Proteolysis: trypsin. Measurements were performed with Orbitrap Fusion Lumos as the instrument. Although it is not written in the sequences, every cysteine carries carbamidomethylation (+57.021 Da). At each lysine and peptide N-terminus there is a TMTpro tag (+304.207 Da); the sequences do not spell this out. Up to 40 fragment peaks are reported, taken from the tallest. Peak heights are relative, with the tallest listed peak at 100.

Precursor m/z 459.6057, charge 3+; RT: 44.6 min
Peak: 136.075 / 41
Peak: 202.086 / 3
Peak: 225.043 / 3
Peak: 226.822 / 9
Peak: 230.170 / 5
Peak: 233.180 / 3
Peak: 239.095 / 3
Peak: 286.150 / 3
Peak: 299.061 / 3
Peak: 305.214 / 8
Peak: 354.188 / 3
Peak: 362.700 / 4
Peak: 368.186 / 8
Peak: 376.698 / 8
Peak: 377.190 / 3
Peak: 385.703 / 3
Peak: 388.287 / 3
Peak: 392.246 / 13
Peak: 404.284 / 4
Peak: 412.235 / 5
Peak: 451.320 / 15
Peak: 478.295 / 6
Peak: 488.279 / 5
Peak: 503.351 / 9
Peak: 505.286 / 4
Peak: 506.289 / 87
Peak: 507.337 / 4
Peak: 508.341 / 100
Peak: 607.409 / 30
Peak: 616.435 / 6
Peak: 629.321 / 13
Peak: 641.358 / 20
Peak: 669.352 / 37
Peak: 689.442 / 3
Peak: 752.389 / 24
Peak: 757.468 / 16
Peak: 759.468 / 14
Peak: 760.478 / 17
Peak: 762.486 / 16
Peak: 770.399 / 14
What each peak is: 451.320 y1 | 508.341 y2 | 607.409 y3 | 392.246 b1 | 506.289 b2 | 669.352 b3 | 770.399 b4 | 488.279 b2-H2O | 752.389 b4-H2O | 478.295 a2 | 641.358 a3 | 136.075 Y immonium | 305.214 cleaved tag
Top hit: SNYTVGK
Match probability: 0.99
Other possibilities: nothing close
Modified residues: only the fixed ones
Matched intensity: 70%
Backbone bonds with an ion: 6 of 6
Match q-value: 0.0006
Precursor neutral mass: 1375.795 Da
Residues whose order the peaks leave open: none